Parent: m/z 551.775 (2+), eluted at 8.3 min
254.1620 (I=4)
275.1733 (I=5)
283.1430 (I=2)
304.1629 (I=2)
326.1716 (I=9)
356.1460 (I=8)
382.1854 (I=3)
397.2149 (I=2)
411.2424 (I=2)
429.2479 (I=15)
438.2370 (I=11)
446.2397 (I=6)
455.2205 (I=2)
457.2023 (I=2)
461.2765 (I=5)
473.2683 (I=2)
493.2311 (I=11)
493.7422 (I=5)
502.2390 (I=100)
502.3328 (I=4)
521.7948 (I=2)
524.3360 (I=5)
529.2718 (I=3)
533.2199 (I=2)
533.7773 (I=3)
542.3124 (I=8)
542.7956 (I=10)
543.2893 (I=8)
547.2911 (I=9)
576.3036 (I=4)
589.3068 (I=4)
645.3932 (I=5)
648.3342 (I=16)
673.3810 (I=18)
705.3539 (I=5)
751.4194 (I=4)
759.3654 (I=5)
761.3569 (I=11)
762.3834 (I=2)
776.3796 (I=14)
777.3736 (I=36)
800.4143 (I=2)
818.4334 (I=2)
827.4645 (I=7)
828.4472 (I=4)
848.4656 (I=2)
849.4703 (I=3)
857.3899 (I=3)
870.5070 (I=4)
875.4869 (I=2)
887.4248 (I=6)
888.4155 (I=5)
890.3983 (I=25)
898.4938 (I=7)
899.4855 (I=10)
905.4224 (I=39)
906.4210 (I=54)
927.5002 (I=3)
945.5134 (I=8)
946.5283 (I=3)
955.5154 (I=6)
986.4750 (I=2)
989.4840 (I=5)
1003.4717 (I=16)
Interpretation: VPEETTAEAR
Assignment confidence: 99%
Chemical formula: C45H75N13O19 | Calculated mass: 1101.5302 Da | Share of listed intensity explained: 48% | Cleavages seen: 7 of 9 | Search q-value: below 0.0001
Fragment matches:
* 326.1716 = b3
* 356.1460 = int PEE
* 446.2397 = y4
* 455.2205 = b4
* 493.2311 = y9-18^2
* 502.2390 = y9^2
* 529.2718 = y5-18
* 547.2911 = y5
* 648.3342 = y6
* 759.3654 = y7-18
* 777.3736 = y7
* 857.3899 = b8
* 888.4155 = y8-18
* 906.4210 = y8
* 1003.4717 = y9
Probably co-isolated: RPPPPGAPGAGK, charge 2, m/z 551.31; its peaks: b2 254.1620, y3 275.1733, y5 429.2479, b7 673.3810, y10 848.4656, b10 898.4938, y11 945.5134, b11 955.5154

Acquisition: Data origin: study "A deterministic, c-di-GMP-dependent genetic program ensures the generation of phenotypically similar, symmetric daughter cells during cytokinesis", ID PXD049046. The sample material stems from Myxococcus xanthus. Sample conditions: material: cells; treatment: biotin 100 µM and cephalexin 35 µg/ml; time: 4 h; medium: 1% CTT liquid medium; extract: streptavidin enrichment of biotinylated proteins, on-bead tryptic digest. The proteins were cleaved with trypsin. Instrument = Orbitrap Exploris 480; fragmentation = HCD.